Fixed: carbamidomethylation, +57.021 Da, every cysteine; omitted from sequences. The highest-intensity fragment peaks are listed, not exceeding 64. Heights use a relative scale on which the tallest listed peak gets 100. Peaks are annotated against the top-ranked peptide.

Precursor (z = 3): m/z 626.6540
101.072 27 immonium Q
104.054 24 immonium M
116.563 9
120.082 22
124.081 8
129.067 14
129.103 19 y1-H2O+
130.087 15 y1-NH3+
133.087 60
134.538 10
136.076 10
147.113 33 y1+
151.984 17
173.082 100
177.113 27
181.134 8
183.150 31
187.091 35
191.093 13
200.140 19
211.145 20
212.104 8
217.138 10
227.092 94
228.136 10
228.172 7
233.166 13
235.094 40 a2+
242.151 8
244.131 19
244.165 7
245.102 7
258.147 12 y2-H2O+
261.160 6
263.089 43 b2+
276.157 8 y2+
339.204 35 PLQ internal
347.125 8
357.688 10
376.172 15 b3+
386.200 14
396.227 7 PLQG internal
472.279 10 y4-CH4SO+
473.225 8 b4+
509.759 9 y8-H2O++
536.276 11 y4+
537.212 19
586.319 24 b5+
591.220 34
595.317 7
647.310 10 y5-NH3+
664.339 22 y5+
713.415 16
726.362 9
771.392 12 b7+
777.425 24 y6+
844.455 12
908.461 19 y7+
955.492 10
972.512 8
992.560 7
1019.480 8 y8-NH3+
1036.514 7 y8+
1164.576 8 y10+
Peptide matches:
#1 MMLPLQGAQMLQM(ox)LEK: 0.99
Chemical formula: C80H140N20O23S4 | Monoisotopic mass: 1876.9283 Da | Mass error: +6.3 ppm | Protein: Glycine N-acyltransferase (GLYAT, Q6IB77) | Taxon: Homo sapiens | Precursor neutral mass: 1876.940 Da

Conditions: Organism of origin: Homo sapiens. Protein digestion was performed with trypsin. Fragmentation by HCD.